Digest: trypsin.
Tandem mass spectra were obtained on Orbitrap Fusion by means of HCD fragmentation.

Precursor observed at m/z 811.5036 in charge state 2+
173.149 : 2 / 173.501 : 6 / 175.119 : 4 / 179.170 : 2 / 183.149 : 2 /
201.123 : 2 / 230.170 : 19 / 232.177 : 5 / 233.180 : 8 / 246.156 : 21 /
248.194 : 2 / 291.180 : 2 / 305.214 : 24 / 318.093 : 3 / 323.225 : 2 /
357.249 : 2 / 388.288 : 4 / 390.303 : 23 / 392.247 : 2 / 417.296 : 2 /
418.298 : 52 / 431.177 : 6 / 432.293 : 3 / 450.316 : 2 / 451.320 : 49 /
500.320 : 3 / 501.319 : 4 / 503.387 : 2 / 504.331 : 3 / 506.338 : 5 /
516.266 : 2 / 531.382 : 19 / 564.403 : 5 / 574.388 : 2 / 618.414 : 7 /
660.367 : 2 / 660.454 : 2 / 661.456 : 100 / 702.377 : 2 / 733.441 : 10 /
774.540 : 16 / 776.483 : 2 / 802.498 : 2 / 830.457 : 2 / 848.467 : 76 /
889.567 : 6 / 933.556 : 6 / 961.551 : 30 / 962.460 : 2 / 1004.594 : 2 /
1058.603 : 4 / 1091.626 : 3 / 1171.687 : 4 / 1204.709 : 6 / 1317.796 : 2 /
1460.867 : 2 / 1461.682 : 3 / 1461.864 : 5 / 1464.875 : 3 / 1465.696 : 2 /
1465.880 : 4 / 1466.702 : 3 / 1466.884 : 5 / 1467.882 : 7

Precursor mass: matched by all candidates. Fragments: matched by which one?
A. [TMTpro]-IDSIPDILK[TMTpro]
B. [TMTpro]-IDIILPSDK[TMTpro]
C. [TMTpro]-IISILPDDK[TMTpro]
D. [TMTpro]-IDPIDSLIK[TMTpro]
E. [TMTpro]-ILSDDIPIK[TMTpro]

E, i.e. [TMTpro]-ILSDDIPIK[TMTpro]. b and y ions that find a matching peak: 8 for A, 4 for B, 8 for C, 6 for D and 16 for E.

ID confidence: 99%
Matched peaks:
y3: 661.456
b5: 848.467
b1: 418.298
y1: 451.320
b6: 961.551
tag ion: 305.214
a1: 390.303
b2: 531.382
y4: 774.540
b4: 733.441
b3: 618.414
a6: 933.556
int(LSDD): 431.177
y5: 889.567
y8: 1204.709
y2: 564.403
b8: 1171.687
b7: 1058.603
y7: 1091.626
int(SDD): 318.093
parent-18^2: 802.498
y6: 1004.594
a2: 503.387
b5-18: 830.457
int(LS): 201.123